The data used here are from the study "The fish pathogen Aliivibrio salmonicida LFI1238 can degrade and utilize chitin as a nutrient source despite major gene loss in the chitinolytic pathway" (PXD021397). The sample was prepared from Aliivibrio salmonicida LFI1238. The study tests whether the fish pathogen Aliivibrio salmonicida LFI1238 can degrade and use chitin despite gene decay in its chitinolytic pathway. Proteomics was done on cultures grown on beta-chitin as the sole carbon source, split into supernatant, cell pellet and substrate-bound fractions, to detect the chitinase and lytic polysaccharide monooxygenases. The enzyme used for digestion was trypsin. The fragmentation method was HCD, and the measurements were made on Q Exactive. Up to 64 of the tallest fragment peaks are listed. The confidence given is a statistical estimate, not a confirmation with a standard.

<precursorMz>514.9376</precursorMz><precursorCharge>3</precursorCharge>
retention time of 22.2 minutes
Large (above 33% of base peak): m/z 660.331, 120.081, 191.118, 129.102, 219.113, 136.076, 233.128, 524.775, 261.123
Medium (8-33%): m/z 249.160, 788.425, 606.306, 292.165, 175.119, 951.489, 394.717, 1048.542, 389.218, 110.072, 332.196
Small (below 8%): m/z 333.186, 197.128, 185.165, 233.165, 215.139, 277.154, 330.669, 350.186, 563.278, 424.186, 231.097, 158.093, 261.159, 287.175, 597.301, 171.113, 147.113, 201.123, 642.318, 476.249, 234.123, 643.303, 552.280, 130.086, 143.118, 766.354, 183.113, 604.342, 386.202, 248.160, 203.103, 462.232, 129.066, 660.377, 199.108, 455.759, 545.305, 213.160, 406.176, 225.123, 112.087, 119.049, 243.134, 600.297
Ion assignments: 175.119: y1, 333.186: y3, 462.232: y4, 563.278: y5, 660.331: y6, 330.669: y6^2, 788.425: y7, 394.717: y7^2, 951.489: y8, 476.249: y8^2, 1048.542: y9, 524.775: y9^2, 606.306: y10^2, 219.113: b2, 332.196: b3, 158.093: y1-NH3, 642.318: y6-H2O, 643.303: y6-NH3, 386.202: y7-NH3^2, 597.301: b10-NH3^2, 191.118: a2, 171.113: internal-PT-CO, 199.108: internal-PT, 203.103: internal-TE-CO, 231.097: internal-TE, 233.128: internal-YP-CO, 233.165: internal-FI-CO, 249.160: internal-IY-CO, 261.123: internal-YP, 261.159: internal-FI, 277.154: internal-IY, 292.165: internal-YK, 389.218: internal-PYK, 424.186: internal-YPY, 552.280: internal-YPYK, 112.087: immonium R-NH3, 120.081: immonium F, 136.076: immonium Y
ID: AFIYPYKPTESAR (confidence 0.99)
PTMs: none
Elemental formula: C73H107N17O20
Matched intensity: 83%
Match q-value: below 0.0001
Organism: Aliivibrio salmonicida